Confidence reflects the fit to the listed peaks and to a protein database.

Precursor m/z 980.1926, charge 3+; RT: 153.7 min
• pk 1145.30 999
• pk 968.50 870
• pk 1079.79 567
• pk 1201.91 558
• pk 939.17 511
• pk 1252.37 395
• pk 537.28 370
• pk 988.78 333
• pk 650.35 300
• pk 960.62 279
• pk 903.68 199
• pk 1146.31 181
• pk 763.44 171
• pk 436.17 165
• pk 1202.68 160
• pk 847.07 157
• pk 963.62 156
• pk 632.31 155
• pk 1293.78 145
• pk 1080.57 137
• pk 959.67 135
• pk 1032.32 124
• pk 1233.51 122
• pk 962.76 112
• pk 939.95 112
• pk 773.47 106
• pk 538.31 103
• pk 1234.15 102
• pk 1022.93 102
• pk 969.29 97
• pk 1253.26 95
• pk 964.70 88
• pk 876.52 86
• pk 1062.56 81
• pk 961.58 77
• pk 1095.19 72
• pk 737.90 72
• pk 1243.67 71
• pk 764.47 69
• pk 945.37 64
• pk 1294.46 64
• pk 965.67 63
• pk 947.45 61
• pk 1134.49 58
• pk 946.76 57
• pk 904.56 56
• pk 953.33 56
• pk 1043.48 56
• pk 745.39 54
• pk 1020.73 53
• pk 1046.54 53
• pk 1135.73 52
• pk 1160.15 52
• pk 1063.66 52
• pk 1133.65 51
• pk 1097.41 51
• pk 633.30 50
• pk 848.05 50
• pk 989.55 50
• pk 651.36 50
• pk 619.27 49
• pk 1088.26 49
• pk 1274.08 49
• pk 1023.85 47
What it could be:
* [+229.1629]-VGYTPDVLTDTTAELAVSLLLTTC[+57.0215]R - fairly high
Molecular formula: C126[13C]4H217N30[15N]O43S
Calculated monoisotopic mass: 2937.5572 Da
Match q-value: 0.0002
Protein: Glyoxylate reductase/hydroxypyruvate reductase (GRHPR, Q9UBQ7)
Protein positions: 100-124
Species: Homo sapiens
Neutral mass: 2937.556 Da
Stretches of unproven order: V1-V7, L8-E14, T23-R25
Identified fragments:
ion	m/z
y_3	436.17
y_4	537.28
y_4 iso1	538.31
y_5-H2O or b_4-H2O	632.31
y_5 or b_4	650.35
b_12-H2O²⁺	737.90
y_6-H2O	745.39
y_6	763.44
y_6 iso1	764.47
b_13-H2O²⁺	773.47
b_14²⁺	847.07
y_7	876.52
b_15²⁺	903.68
b_16²⁺	939.17
b_7	961.58
y_8	963.62
y_8 iso1	964.70
b_17²⁺	988.78
b_18²⁺	1032.32
y_9	1062.56
y_9 iso1	1063.66
b_19-H2O²⁺	1079.79
y_10	1133.65
y_21²⁺ or b_20²⁺	1145.30
b_21²⁺	1201.91
b_22²⁺	1252.37
b_23-H2O²⁺	1293.78

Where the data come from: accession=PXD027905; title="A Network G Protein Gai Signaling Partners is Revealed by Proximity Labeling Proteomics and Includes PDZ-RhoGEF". Sample origin: Homo sapiens. enzyme=trypsin. Acquired on Orbitrap Fusion with CID. Fragment tolerance: 0.5 m/z.